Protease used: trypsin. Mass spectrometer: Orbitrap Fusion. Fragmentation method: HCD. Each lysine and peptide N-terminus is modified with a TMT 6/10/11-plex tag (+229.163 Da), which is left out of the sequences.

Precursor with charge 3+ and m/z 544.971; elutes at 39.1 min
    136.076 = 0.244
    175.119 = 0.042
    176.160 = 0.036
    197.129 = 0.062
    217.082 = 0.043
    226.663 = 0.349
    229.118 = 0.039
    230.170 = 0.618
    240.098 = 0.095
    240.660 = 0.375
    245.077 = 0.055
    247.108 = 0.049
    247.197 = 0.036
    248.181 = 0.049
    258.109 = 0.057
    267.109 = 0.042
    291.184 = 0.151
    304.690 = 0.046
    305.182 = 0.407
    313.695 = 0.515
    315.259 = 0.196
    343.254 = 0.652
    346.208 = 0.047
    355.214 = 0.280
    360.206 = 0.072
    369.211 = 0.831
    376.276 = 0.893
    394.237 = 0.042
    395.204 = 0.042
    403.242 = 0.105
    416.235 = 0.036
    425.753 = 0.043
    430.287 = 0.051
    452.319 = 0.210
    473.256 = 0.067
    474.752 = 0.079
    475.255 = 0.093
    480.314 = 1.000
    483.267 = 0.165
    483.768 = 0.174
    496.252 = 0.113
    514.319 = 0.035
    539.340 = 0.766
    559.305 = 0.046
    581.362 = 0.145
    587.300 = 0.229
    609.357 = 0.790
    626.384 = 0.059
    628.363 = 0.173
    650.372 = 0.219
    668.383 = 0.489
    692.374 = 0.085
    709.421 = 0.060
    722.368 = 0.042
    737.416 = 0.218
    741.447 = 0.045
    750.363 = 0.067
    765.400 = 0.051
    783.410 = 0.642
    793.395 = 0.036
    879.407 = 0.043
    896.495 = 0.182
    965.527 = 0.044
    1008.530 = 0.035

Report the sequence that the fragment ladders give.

Precursor (3+) at m/z 544.971: neutral mass 1631.891 Da.

The y series goes from the C-terminus, and its starting value is water plus a proton (19.018):
y1 376.276: +357.258 = K(+229.16)
y2 539.340: +163.064 = Y
y3 668.383: +129.043 = E
y4 783.410: +115.027 = D
y5 896.495: +113.085 = L/I
From the final y ion to the whole peptide (MH+): 736.40 = a stretch that the mass alone does not identify

From a start of one proton (1.007), the b ions read from the N-terminal end:
b1 343.254: +342.247 = L/I with the terminal +229.16
b2 480.314: +137.060 = H
b3 609.357: +129.043 = E
b4 737.416: +128.059 = Q
b6 965.527: +228.111 = a gap that fits D + L/I, or E + V, or M + P (order open)
Gap from the last b ion to MH+ - H2O: 649.36 = a stretch that the mass alone does not identify

Answer: the peptide is LHEQLDEYK, with calculated mass 1631.892 Da. The ladders do not distinguish L from I.

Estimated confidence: almost certain, 99%
Annotation: Y immonium (136.08), DE-CO internal (217.08), LD internal (229.12), whole tag (230.17), EQ-H2O internal (240.10), b2++ (240.66), DE internal (245.08), EQ internal (258.11), HE internal (267.11), b3++ (305.18), a1 (315.26), b1 (343.25), b4-H2O++ (360.21), b4++ (369.21), y1 (376.28), b5++ (425.75), a2 (452.32), b6-NH3++ (474.75), b6-NH3++ isotope (475.26), b2 (480.31), b6++ (483.27), b6++ isotope (483.77), y2 (539.34), a3 (581.36), b3 (609.36), y3-H2O (650.37), y3 (668.38), a4 (709.42), b4 (737.42), y4-H2O (765.40), y4 (783.41), y5 (896.50), b6 (965.53)